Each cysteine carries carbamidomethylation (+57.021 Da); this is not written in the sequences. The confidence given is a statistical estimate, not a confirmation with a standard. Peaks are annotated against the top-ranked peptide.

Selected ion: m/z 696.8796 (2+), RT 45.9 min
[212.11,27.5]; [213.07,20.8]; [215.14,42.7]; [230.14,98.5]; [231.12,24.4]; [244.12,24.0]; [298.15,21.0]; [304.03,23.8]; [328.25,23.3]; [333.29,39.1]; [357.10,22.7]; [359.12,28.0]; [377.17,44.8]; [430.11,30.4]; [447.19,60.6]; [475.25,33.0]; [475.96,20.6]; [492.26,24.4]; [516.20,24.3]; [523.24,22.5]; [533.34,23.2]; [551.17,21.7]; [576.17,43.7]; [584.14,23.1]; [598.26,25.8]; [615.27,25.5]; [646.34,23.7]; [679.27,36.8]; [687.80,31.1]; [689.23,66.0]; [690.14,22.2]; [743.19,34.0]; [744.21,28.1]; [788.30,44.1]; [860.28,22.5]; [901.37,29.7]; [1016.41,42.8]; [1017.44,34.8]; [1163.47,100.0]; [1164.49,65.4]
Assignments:
1163.47 → y9
230.14 → b2
689.23 → y5
1164.49 → y9 isotope
447.19 → y3
377.17 → b3
788.30 → y6
576.17 → y4
1016.41 → y8
333.29 → y2
1017.44 → y8 isotope
687.80 → p-H2O 2+
430.11 → y3-NH3
901.37 → y7
359.12 → b3-H2O
212.11 → b2-H2O
492.26 → b4
646.34 → y10 2+
690.14 → y5 isotope
First choice: TKFDLVLENWK [secure]
Mods: none
Precursor mass error: -0.2 ppm
Matched intensity: 61%
Backbone bonds with an ion: 9 of 10
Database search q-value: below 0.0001
Measured neutral mass: 1391.745 Da

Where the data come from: organism=Bacillus subtilis subsp. subtilis NCIB 3610 = ATCC 6051 = DSM 10. Sample details: strain: NCIB 3610; material: pellicle biofilm cells; time: 32 h. Cleavage enzyme: trypsin. Peptide fragmentation: HCD. The fragment scans are low resolution (about ±0.5 m/z).